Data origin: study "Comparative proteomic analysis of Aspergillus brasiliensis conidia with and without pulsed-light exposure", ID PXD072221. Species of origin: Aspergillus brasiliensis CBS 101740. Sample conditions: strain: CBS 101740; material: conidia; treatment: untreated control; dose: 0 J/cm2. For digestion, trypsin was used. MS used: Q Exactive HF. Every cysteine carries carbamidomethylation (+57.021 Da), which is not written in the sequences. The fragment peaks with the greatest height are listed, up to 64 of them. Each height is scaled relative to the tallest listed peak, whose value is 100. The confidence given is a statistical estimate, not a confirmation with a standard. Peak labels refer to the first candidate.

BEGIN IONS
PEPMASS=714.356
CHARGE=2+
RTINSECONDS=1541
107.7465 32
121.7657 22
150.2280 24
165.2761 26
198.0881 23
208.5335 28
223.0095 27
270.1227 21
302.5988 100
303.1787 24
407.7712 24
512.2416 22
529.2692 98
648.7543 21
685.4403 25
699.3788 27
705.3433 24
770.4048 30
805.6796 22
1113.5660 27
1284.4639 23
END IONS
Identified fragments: 303.1787 y2 | 512.2416 y4-NH3 | 529.2692 y4 | 699.3788 y6 | 705.3433 precursor-H2O++ | 770.4048 y7 | 1113.5660 y10
First choice: QWQSQAAVPEQR
Confidence: 0.90
Molecular formula: C61H94N20O20 | Taxon: Aspergillus brasiliensis